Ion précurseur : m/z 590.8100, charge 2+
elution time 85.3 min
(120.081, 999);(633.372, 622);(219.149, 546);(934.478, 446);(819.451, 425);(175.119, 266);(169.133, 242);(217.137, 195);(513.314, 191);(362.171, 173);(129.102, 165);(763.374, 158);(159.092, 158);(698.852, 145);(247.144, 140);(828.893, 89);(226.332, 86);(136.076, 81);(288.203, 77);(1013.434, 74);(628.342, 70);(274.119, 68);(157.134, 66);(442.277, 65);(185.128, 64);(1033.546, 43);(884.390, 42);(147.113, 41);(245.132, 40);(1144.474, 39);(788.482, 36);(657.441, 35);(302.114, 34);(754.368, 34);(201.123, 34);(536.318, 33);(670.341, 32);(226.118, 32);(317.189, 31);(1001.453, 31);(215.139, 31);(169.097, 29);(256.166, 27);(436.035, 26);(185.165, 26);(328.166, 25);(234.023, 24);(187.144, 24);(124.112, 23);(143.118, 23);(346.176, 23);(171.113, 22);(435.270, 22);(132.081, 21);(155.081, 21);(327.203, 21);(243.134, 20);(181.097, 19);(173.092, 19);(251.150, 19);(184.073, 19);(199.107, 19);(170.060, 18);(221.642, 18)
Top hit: FVDWPTFLR (0.99)
Mods: none | Formula: C59H81N13O13 | Theoretical neutral mass: 1179.6077 Da | Mass error: -1.9 ppm | Matched intensity: 63% | Bond coverage: 8 of 8 | Species: Rattus norvegicus | Observed mass: 1179.605 Da | Stretches of unproven order: none
Peak assignments: 120.081 (F immonium) | 159.092 (W immonium) | 171.113 (int. PT-CO) | 175.119 (y1) | 181.097 (int. PT-H2O) | 199.107 (int. PT) | 219.149 (a2) | 247.144 (b2) | 274.119 (int. DW-CO) | 288.203 (y2) | 302.114 (int. DW) | 317.189 (y5++) | 328.166 (int. PTF-H2O) | 346.176 (int. PTF) | 362.171 (b3) | 435.270 (y3) | 536.318 (y4) | 633.372 (y5) | 819.451 (y6) | 934.478 (y7) | 1033.546 (y8)

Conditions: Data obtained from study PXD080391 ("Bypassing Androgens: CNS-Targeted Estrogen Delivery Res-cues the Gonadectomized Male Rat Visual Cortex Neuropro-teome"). organism=Rattus norvegicus. Recorded for this sample: strain: Brown Norway; material: visual cortex; treatment: orchiectomy. For digestion, trypsin was used. The instrument in this experiment was Orbitrap Exploris 480.